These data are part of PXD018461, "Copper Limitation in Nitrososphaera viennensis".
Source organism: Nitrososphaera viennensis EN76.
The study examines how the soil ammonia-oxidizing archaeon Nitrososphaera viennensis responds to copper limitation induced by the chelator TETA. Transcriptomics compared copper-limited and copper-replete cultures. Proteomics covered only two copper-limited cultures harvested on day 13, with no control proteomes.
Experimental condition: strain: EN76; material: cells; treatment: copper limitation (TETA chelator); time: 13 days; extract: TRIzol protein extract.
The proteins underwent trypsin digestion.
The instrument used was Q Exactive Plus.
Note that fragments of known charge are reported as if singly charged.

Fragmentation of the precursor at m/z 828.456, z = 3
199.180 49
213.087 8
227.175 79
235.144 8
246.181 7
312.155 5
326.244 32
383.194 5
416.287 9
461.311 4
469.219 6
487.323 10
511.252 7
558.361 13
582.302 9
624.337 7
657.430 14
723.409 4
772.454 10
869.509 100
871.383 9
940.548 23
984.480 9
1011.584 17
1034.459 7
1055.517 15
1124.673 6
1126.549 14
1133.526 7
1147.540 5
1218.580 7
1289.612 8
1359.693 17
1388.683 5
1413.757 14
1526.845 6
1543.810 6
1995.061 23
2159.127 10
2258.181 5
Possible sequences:
1. LLVYPYAHLSSDLAAPDVAAGIVK, probability 0.99
Formula: C116H183N27O33; Intensity explained: 79%; Bonds covered: 15 of 23; Protein: Threonine--tRNA ligase (thrS, A0A060HL75); Position in protein: 72-95; Organism: Nitrososphaera viennensis; Residues whose order the peaks leave open: P5-H8, S10-D12, G21-I22, V23-K24
Peaks accounted for: [(199.18, "a2"), (213.09, "PD internal"), (227.18, "b2"), (246.18, "y2"), (312.16, "PDV internal"), (326.24, "b3"), (383.19, "APDV internal"), (416.29, "y4"), (469.22, "PYAH internal"), (487.32, "y5"), (511.25, "PDVAAG internal"), (558.36, "y6"), (582.30, "PYAHL internal"), (657.43, "y7"), (772.45, "y8"), (869.51, "y9"), (940.55, "y10"), (1011.58, "y11"), (1124.67, "y12"), (1359.69, "b12"), (1413.76, "y15"), (1526.85, "y16"), (1543.81, "b14"), (1995.06, "y20")]